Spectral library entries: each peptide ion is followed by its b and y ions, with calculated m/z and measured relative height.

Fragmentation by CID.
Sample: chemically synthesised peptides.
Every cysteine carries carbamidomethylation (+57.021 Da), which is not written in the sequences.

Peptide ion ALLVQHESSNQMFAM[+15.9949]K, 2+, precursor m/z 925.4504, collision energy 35
294.148  13 y2 / 298.213  27 b3 / 365.185  30 y3 / 397.281  17 b4 / 439.740  2 b8++ / 483.256  3 b9++ / 512.254  36 y4 / 525.340  10 b5 / 530.234  8 y9++ / 540.278  3 b10++
604.307  8 b11++ / 643.294  28 y5 / 662.398  54 b6 / 663.284  43 y11++ / 727.314  19 y12++ / 743.361  14 b13++ / 771.353  19 y6 / 776.848  70 y13++ / 791.441  81 b7 / 833.390  71 y14++
852.398  10 b15++ / 878.473  40 b8 / 885.396  75 y7 / 889.932  21 y15++ / 965.505  14 b9 / 972.428  23 y8 / 1059.460  84 y9 / 1079.548  23 b10 / 1188.502  76 y10 / 1207.607  39 b11
1325.561  100 y11 / 1338.647  61 b12 / 1453.620  32 y12 / 1485.715  53 b13 / 1552.688  4 y13 / 1556.753  34 b14 / 1703.788  7 b15

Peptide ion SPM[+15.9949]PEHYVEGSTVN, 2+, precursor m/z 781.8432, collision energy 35
232.129  2 y2 / 332.127  2 b3 / 333.177  5 y3 / 420.209  2 y4 / 429.180  1 b4 / 429.676  1 b7++ / 477.230  6 y5 / 479.210  1 b8++ / 503.235  1 y9++ / 543.732  6 b9++
558.223  5 b5 / 572.242  16 b10++ / 606.273  25 y6 / 615.758  7 b11++ / 616.283  8 y11++ / 666.282  28 b12++ / 689.801  7 y12++ / 695.282  7 b6 / 705.341  6 y7 / 715.816  100 b13++
738.327  2 y13++ / 858.345  9 b7 / 868.405  3 y8 / 957.413  62 b8 / 1005.464  4 y9 / 1086.456  54 b9 / 1134.506  1 y10 / 1143.478  17 b10 / 1230.510  32 b11 / 1231.559  28 y11
1331.557  14 b12 / 1378.594  1 y12 / 1430.626  2 b13

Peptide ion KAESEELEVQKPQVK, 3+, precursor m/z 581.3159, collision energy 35
200.139  1 b2 / 208.611  1 b4++ / 236.150  1 y4++ / 246.181  2 y2 / 273.132  1 b5++ / 300.197  1 y5++ / 329.182  2 b3 / 337.653  1 b6++ / 364.227  1 y6++ / 374.240  1 y3
394.195  1 b7++ / 413.761  17 y7++ / 416.214  1 b4 / 458.717  1 b8++ / 471.293  30 y4 / 478.282  4 y8++ / 508.251  2 b9++ / 534.824  15 y9++ / 545.257  2 b5 / 572.280  5 b10++
599.346  19 y10++ / 599.388  19 y5 / 636.328  1 b11++ / 663.867  2 y11++ / 674.299  12 b6 / 684.854  1 b12++ / 707.383  20 y12++ / 727.446  19 y6 / 748.883  3 b13++ / 771.904  22 y13++
787.383  9 b7 / 798.417  12 b14++ / 807.423  100 y14++ / 826.515  12 y7 / 916.426  21 b8 / 955.557  5 y8 / 1015.494  8 b9 / 1068.641  1 y9 / 1143.553  6 b10 / 1197.684  1 y10
1271.648  1 b11 / 1326.726  1 y11 / 1368.701  1 b12